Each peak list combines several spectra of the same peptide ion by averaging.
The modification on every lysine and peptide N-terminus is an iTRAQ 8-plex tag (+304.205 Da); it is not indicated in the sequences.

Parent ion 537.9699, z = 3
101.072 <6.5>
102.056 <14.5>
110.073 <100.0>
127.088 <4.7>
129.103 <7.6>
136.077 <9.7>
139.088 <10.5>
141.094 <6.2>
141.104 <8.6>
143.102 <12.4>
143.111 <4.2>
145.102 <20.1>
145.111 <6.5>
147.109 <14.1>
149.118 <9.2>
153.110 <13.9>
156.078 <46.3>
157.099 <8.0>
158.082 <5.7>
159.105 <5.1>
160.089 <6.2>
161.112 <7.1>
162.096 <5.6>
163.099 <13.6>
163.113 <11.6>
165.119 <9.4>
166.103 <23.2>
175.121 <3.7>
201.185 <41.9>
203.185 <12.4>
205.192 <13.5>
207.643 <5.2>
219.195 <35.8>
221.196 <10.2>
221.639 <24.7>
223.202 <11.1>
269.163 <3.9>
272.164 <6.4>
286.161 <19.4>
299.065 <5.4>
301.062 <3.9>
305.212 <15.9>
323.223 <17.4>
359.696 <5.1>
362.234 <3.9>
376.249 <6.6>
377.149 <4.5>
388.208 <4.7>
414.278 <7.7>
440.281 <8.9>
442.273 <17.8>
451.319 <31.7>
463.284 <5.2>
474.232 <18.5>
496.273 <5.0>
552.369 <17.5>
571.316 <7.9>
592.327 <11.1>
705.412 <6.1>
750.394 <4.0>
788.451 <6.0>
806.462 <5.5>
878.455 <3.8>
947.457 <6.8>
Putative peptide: HEFGGDITK (confidence 99%)
Intensity explained: 37% | Species: Escherichia coli
Explained peaks: immonium H (110.073), y1 (451.319), b1 2+ (221.639), b2 2+ (286.161), b6 2+ (474.232), b1 (442.273), y2 (552.369), tag ion (305.212), immonium E (102.056), b2 (571.316), a1 (414.278), b6 (947.457), precursor 2+ (806.462), b3 2+ (359.696), b4 2+ (388.208), FGGD internal (377.149)

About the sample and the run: Species: Escherichia coli. How were the ions fragmented? By HCD.